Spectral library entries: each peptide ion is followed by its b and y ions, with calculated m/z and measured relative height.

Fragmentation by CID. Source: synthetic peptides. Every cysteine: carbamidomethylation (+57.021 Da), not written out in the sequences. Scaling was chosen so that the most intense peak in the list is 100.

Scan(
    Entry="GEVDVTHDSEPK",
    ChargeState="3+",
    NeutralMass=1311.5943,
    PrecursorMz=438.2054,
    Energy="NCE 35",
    data=[(147.113, 1, "y1+"), (187.071, 17, "b2+"), (187.108, 17, "y3++"), (244.166, 3, "y2+"), (286.140, 5, "b3+"), (288.137, 1, "y5++"), (356.667, 1, "y6++"), (369.674, 1, "b7++"), (373.208, 1, "y3+"), (401.167, 3, "b4+"), (407.190, 7, "y7++"), (456.725, 5, "y8++"), (460.240, 2, "y4+"), (470.704, 1, "b9++"), (500.235, 2, "b5+"), (514.238, 30, "y9++"), (535.225, 5, "b10++"), (563.772, 100, "y10++"), (575.267, 2, "y5+"), (583.752, 3, "b11++"), (601.283, 2, "b6+"), (628.294, 1, "y11++"), (712.326, 1, "y6+"), (738.342, 1, "b7+"), (813.374, 1, "y7+"), (853.369, 1, "b8+"), (912.442, 1, "y8+"), (940.401, 1, "b9+"), (1027.469, 1, "y9+"), (1069.443, 1, "b10+")]
)

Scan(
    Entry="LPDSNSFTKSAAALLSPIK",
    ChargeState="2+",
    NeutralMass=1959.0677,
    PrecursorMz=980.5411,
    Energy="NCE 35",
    data=[(326.171, 3, "b3+"), (357.250, 35, "y3+"), (413.203, 2, "b4+"), (442.284, 1, "y9++"), (444.282, 26, "y4+"), (527.246, 13, "b5+"), (539.264, 9, "b10++"), (557.366, 11, "y5+"), (600.372, 8, "y12++"), (610.301, 3, "b12++"), (614.278, 11, "b6+"), (645.820, 4, "b13++"), (670.450, 15, "y6+"), (702.362, 11, "b14++"), (717.422, 21, "y14++"), (741.487, 17, "y7+"), (761.346, 15, "b7+"), (774.443, 18, "y15++"), (802.420, 16, "b16++"), (812.524, 27, "y8+"), (817.959, 69, "y16++"), (862.394, 21, "b8+"), (875.473, 65, "y17++"), (883.561, 27, "y9+"), (907.488, 41, "b18++"), (923.999, 51, "y18++"), (970.593, 100, "y10+"), (990.489, 12, "b9+"), (1077.521, 10, "b10+"), (1098.688, 23, "y11+"), (1148.558, 6, "b11+"), (1199.736, 27, "y12+"), (1219.595, 8, "b12+"), (1290.632, 9, "b13+"), (1346.804, 31, "y13+"), (1403.717, 11, "b14+"), (1433.836, 24, "y14+"), (1516.801, 15, "b15+"), (1547.879, 4, "y15+"), (1603.833, 15, "b16+"), (1634.911, 4, "y16+"), (1749.938, 5, "y17+"), (1813.969, 6, "b18+"), (1846.991, 1, "y18+")]
)

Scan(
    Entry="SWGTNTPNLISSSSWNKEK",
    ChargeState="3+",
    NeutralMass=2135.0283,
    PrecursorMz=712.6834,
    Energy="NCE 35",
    data=[(274.119, 76, "b2+"), (276.155, 1, "y2+"), (331.140, 6, "b3+"), (396.206, 2, "y6++"), (404.250, 3, "y3+"), (432.188, 8, "b4+"), (439.722, 1, "y7++"), (483.238, 3, "y8++"), (518.293, 4, "y4+"), (526.754, 6, "y9++"), (546.231, 4, "b5+"), (583.296, 2, "y10++"), (639.838, 4, "y11++"), (647.278, 14, "b6+"), (696.859, 15, "y12++"), (704.373, 24, "y5+"), (744.331, 1, "b7+"), (745.386, 69, "y13++"), (791.405, 3, "y6+"), (852.931, 100, "y15++"), (903.455, 75, "y16++"), (930.947, 4, "b17++"), (965.469, 2, "y8+"), (971.458, 3, "b9+"), (995.469, 7, "b18++"), (1052.501, 4, "y9+"), (1084.542, 1, "b10+"), (1165.585, 1, "y10+"), (1258.606, 1, "b12+"), (1278.669, 3, "y11+")]
)

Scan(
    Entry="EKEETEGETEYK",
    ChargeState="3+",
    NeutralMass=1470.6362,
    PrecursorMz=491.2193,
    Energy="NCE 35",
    data=[(147.113, 2, "y1+"), (155.592, 1, "y2++"), (194.097, 1, "b3++"), (220.113, 1, "y3++"), (258.145, 1, "b2+"), (258.619, 1, "b4++"), (270.637, 11, "y4++"), (310.176, 21, "y2+"), (335.158, 3, "y5++"), (363.669, 39, "y6++"), (373.664, 9, "b6++"), (387.187, 1, "b3+"), (402.175, 2, "b7++"), (428.190, 13, "y7++"), (439.219, 16, "y3+"), (466.696, 3, "b8++"), (478.714, 3, "y8++"), (516.230, 1, "b4+"), (517.220, 2, "b9++"), (540.266, 63, "y4+"), (543.235, 1, "y9++"), (581.741, 33, "b10++"), (607.757, 3, "y10++"), (617.278, 2, "b5+"), (663.273, 3, "b11++"), (669.309, 18, "y5+"), (671.804, 3, "y11++"), (726.330, 100, "y6+"), (746.320, 5, "b6+"), (803.342, 1, "b7+"), (855.373, 7, "y7+"), (932.384, 1, "b8+"), (956.421, 1, "y8+"), (1162.475, 1, "b10+")]
)

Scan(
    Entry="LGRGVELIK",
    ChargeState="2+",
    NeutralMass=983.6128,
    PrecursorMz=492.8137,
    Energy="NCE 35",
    data=[(147.113, 11, "y1+"), (171.113, 1, "b2+"), (242.156, 3, "b5++"), (260.197, 10, "y2+"), (306.677, 1, "b6++"), (327.214, 4, "b3+"), (363.219, 8, "b7++"), (373.281, 19, "y3+"), (384.235, 1, "b4+"), (407.761, 4, "y7++"), (419.761, 1, "b8++"), (436.272, 3, "y8++"), (483.304, 13, "b5+"), (502.324, 2, "y4+"), (601.392, 1, "y5+"), (612.346, 35, "b6+"), (658.413, 5, "y6+"), (725.430, 70, "b7+"), (814.515, 1, "y7+"), (838.515, 100, "b8+"), (871.536, 1, "y8+")]
)

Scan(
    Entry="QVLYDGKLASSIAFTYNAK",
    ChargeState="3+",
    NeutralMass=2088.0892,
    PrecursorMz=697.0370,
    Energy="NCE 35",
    data=[(218.150, 1, "y2+"), (228.134, 2, "b2+"), (248.132, 1, "y4++"), (332.193, 6, "y3+"), (341.218, 8, "b3+"), (372.190, 4, "y6++"), (407.708, 3, "y7++"), (459.258, 3, "b8++"), (464.250, 3, "y8++"), (495.256, 26, "y4+"), (504.282, 4, "b4+"), (507.766, 4, "y9++"), (538.293, 4, "b10++"), (551.282, 6, "y10++"), (581.809, 10, "b11++"), (586.801, 1, "y11++"), (596.304, 29, "y5+"), (619.309, 9, "b5+"), (638.351, 17, "b12++"), (643.343, 7, "y12++"), (673.869, 32, "b13++"), (676.330, 13, "b6+"), (707.390, 2, "y13++"), (735.901, 10, "y14++"), (743.372, 84, "y6+"), (747.404, 6, "b14++"), (793.415, 8, "y15++"), (797.927, 9, "b15++"), (804.425, 4, "b7+"), (814.409, 100, "y7+"), (874.946, 12, "y16++"), (879.459, 4, "b16++"), (917.509, 4, "b8+"), (927.493, 14, "y8+"), (931.488, 54, "y17++"), (936.481, 4, "b17++"), (971.999, 11, "b18++"), (981.023, 6, "y18++"), (988.546, 5, "b9+"), (1014.525, 4, "y9+"), (1075.578, 2, "b10+"), (1101.557, 6, "y10+"), (1162.610, 3, "b11+"), (1172.595, 4, "y11+"), (1275.694, 1, "b12+"), (1285.679, 1, "y12+"), (1346.731, 1, "b13+"), (1413.774, 1, "y13+")]
)